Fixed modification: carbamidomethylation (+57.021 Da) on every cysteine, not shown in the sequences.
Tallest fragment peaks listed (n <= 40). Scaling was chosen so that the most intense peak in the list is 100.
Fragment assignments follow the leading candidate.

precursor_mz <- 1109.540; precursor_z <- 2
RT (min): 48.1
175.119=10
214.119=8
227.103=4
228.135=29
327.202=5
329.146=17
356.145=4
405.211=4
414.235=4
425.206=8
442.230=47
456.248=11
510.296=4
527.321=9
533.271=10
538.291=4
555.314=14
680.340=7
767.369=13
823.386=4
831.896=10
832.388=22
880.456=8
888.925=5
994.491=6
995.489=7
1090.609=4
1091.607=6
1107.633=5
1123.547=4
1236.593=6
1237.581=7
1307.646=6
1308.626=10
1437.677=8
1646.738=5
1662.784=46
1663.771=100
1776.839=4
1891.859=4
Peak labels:
- y1 +R, 175.119
- y3 +TE, 405.211
- y5 +GA, 533.271
- y6 +F, 680.340
- y7 +S, 767.369
- y8 +L, 880.456
- y9 +N(deam), 995.489
- y10 +Q, 1123.547
- y11 +N, 1237.581
- y12 +A, 1308.626
- y13 +E, 1437.677
- y15 +PE, 1663.771
- y15^2, 832.388
- y16 +I, 1776.839
- y16^2, 888.925
- y17 +D, 1891.859
- b2 +IN, 228.135
- b3 +V, 327.202
- b4 +D, 442.230
- b5 +I, 555.314
- y15-NH3, 1646.738
- y15-H2O^2, 823.386
- b4-NH3, 425.206
- b5-NH3, 538.291
- a4, 414.235
- a5, 527.321
- int. NV, 214.119
- int. PE, 227.103
- int. NVD, 329.146
- int. PEE, 356.145
Proposed sequence: INVDIPEEANQN(deam)LSFGATER (prob. 65%); else INVDIPEEANQ(deam)NLSFGATER (prob. 35%)
From protein: Leucine-rich repeat-containing protein 40 (LRRC40, Q9H9A6); Residues: 58-77; Neutral mass: 2217.065 Da

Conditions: Derived from Homo sapiens. The sample was digested using trypsin. For these spectra the fragmentation method was HCD.